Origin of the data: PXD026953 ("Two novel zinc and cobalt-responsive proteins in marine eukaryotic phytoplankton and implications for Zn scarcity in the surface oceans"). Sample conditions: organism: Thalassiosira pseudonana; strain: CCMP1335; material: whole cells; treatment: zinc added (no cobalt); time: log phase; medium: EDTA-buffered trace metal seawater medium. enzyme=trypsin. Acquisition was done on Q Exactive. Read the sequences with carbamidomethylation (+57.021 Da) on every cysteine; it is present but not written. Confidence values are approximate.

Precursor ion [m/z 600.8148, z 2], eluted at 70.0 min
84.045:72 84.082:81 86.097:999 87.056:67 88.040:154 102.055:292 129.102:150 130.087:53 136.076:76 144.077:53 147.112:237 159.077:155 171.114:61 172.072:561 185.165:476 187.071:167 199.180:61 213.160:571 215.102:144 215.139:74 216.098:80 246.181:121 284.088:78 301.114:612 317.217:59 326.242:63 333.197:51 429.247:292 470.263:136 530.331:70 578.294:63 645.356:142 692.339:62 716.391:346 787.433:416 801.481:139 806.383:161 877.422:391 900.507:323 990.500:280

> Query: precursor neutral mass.
Computed: 1199.615 Da. Method: (m/z − 1.00728) × 2.

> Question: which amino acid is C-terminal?
K (lysine).

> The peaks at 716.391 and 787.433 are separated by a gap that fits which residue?
Gap of 71.042 observed, consistent with residue mass 71.037 for alanine (A).

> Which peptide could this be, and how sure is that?
* NGELAADGNIVK 0.99

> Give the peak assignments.
y_1 147.112; y_2 246.181; y_5 530.331; y_6 645.356; y_7 716.391; y_8 787.433; y_9 900.507; b_2 172.072; b_3 301.114; y_1-18 129.102; y_1-17 130.087; b_3-17 284.088; a_1 87.056; a_2 144.077; internal-GE-28 159.077; internal-IV-28 185.165; internal-GE 187.071; internal-IV 213.160; imm. E-18 84.045; imm. K-17 84.082; imm. L/I 86.097; imm. D 88.040; imm. E 102.055

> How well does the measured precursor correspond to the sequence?
With a calculated m/z of 600.8146, the error comes to +0.4 ppm.

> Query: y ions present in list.
y1, y2, y5, y6, y7, y8 and y9.